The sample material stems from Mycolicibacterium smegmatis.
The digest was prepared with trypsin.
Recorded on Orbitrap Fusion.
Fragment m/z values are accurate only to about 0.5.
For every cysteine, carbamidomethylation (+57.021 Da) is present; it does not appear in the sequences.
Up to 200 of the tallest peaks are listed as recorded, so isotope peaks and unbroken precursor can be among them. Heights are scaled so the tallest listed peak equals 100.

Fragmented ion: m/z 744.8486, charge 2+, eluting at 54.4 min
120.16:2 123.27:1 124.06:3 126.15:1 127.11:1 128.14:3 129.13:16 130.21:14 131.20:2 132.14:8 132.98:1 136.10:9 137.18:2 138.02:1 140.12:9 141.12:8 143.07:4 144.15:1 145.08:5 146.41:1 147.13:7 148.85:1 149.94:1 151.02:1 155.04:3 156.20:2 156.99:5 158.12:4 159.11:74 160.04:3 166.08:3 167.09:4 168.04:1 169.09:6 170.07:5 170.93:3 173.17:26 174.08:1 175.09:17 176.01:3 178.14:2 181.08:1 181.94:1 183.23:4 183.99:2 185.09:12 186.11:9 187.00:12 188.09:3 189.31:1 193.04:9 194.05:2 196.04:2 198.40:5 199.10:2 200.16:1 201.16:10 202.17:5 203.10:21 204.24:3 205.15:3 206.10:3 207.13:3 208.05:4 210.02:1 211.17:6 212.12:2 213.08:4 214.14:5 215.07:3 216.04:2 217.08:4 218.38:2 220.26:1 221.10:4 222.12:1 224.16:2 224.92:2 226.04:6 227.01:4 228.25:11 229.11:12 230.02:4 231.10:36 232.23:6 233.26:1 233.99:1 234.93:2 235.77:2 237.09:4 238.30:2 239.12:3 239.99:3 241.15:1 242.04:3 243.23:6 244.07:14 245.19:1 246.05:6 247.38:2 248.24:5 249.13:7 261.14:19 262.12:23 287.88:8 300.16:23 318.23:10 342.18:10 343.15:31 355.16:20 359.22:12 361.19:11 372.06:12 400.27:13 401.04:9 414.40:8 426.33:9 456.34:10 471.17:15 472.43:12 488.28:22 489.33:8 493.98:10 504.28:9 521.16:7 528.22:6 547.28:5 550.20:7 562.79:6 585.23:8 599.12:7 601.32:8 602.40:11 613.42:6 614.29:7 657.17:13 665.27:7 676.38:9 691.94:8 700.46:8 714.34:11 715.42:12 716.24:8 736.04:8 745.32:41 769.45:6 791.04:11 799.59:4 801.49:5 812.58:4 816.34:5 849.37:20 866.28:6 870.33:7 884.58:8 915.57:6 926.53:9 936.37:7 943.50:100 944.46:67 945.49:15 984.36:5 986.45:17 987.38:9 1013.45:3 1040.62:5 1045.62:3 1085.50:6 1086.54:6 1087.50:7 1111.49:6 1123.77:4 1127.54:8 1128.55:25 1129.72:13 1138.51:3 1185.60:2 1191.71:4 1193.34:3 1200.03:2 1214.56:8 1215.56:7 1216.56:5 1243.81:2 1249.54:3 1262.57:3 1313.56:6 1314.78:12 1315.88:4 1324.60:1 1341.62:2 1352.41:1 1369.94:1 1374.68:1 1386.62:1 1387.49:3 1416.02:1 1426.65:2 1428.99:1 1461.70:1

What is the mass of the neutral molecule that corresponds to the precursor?
Computed: 1487.683 Da. Method: (m/z − 1.00728) × 2.

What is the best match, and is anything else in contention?
SSWGQPMLNPESR [0.99]

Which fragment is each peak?
943.50 y8; 159.11 imm(W); 944.46 y8 M+1; 343.15 b3-18; 1128.55 y10; 262.12 y2; 488.28 y4; 175.09 b2 or y1; 1129.72 y10 M+1; 715.42 y6; 472.43 y8(2+); 602.40 y5; 361.19 b3; 585.23 y5-17; 489.33 y4 M+1; 736.04 parent-18(2+); 870.33 b8-17; 147.13 a2; 528.22 b5-18; 1111.49 y10-17; 984.36 b9-17

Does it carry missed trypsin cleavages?
No, none.

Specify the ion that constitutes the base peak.
m/z 943.50 is labelled y8, which refers to the last 8 residues (PMLNPESR), charge 1+.

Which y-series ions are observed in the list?
y2, y4, y5, y6, y8 and y10.